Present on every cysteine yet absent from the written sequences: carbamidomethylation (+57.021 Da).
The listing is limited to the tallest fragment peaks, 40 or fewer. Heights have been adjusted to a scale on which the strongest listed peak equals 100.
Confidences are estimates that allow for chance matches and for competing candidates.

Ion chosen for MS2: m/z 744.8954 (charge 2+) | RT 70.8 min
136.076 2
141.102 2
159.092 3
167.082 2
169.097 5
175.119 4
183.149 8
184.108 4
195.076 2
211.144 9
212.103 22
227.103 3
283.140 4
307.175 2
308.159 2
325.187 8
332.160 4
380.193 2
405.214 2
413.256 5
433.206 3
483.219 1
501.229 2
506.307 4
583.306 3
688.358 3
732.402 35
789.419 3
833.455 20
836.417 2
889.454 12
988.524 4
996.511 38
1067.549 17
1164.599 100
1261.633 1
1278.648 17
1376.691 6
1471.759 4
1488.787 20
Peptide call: LPNPAYTPEIFAR (confidence 99%)
PTMs: none
Formula: C70H105N17O19
Error: -0.7 ppm
Explained intensity: 87%
Bond coverage: 9 of 12
Species: Drosophila melanogaster
Peak assignments:
136.076	imm(Y)
141.102	int PA-CO
169.097	int PA
175.119	y1
183.149	a2
184.108	int PN-CO
211.144	b2
212.103	int PN
227.103	int PE
283.140	int NPA
307.175	b3-H2O
308.159	b3-NH3
325.187	b3
332.160	int PAY
380.193	int PNPA
405.214	b4-NH3
433.206	int PAYT
506.307	y4
688.358	y12^2
732.402	y6
833.455	y7
996.511	y8
1067.549	y9
1164.599	y10
1261.633	y11-NH3
1278.648	y11
1488.787	precursor

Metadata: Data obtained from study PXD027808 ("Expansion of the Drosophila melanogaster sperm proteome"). The sample under study is from Drosophila melanogaster. Sample conditions: strain: w1118; material: sperm from seminal vesicles; time: 7 days old; medium: cornmeal medium. Proteolytic enzyme: trypsin. Mass spectrometer used: Q Exactive.